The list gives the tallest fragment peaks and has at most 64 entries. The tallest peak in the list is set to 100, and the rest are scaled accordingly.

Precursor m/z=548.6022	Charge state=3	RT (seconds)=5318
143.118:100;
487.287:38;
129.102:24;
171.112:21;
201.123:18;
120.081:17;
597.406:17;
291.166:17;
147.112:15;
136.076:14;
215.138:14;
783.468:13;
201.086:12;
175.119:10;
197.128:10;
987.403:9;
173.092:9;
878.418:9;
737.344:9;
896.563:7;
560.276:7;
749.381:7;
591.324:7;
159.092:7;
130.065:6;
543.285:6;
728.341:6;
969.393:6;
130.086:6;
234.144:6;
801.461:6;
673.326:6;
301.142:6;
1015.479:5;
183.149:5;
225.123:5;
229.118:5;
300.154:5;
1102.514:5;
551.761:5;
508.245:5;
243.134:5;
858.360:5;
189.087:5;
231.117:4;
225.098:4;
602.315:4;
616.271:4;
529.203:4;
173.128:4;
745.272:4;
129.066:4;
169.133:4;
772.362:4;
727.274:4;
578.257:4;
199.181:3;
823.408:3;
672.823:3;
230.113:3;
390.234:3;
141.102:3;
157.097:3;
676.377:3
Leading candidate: GIEIESHEFDPVGSK (high, 99%)
Modifications: none
Error: +0.5 ppm
Explained intensity: 61%
Bonds covered: 12 of 14
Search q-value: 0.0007
Peaks accounted for:
ion	m/z
y1+	147.112
y2+	234.144
y3+	291.166
y4+	390.234
y5+	487.287
y6+	602.315
y7+	749.381
y8+	878.418
y9+	1015.479
y9++	508.245
y10+	1102.514
y10++	551.761
y12++	672.823
y13++	737.344
b2+	171.112
b3+	300.154
y1-H2O+	129.102
y1-NH3+	130.086
y13-H2O++	728.341
a2+	143.118
int VG	157.097
int PV-CO	169.133
int PV	197.128
int IE-CO	215.138
int SH	225.098
int IE-H2O	225.123
int IE	243.134
int HEFD	529.203
imm(F)	120.081

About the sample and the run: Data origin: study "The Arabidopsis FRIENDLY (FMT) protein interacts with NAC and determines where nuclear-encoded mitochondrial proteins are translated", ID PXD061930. Organism(s): Arabidopsis thaliana. Sample conditions: material: seedlings; time: 8 days growth, 6 h biotin labelling; medium: liquid medium; extract: streptavidin-purified biotinylated proteins, on-bead trypsin digest. The peptides result from digestion with trypsin. Note that the instrument was Q Exactive Plus.